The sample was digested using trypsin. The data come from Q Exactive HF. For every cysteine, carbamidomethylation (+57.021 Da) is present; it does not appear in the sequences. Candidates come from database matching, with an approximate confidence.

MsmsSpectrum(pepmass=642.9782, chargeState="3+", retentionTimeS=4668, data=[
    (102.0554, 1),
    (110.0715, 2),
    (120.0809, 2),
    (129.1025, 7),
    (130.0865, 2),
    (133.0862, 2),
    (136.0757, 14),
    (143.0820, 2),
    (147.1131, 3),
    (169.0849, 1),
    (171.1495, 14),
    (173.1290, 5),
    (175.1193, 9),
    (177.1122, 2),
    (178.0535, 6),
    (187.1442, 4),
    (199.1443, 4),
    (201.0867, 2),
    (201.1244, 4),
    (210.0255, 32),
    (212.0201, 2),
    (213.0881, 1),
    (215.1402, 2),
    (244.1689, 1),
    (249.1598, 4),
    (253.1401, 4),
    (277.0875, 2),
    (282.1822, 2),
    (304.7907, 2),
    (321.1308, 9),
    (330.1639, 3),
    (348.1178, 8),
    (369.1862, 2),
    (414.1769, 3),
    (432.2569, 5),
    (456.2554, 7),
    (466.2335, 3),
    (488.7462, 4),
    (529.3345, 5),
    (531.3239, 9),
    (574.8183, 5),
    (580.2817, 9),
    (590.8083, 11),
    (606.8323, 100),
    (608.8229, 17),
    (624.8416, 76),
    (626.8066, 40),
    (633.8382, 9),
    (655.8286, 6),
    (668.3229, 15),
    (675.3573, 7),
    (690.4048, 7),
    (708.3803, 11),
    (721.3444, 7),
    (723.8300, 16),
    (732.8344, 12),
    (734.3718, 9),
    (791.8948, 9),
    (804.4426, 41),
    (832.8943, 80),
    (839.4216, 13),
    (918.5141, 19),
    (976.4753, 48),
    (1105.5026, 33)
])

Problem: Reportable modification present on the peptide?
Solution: Yes. To report: oxidation on M6.

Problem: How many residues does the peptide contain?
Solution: It has 15 residues.

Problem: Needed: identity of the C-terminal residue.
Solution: Arginine, i.e. R.

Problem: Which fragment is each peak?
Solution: y1 +R 175.1193, y3 +YQ 466.2335, y4 +N 580.2817, y5 +K 708.3803, y6 +M 839.4216, y7 +H 976.4753, y7 2+ 488.7462, y8 +E 1105.5026, y9 2+ +F 626.8066, b2 +VV 199.1443, a2 171.1495, int. SIE 330.1639, int. FEH 414.1769, immonium E 102.0554, immonium H 110.0715, immonium F 120.0809, immonium Y 136.0757

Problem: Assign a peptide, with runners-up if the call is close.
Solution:
  VVSIEM[+15.9949]FEHMKNYQR	near certain, 99%

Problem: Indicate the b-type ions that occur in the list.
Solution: b2.

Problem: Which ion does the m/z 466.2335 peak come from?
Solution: It is y3 at m/z 466.2335: the last 3 residues (YQR), charge 1+.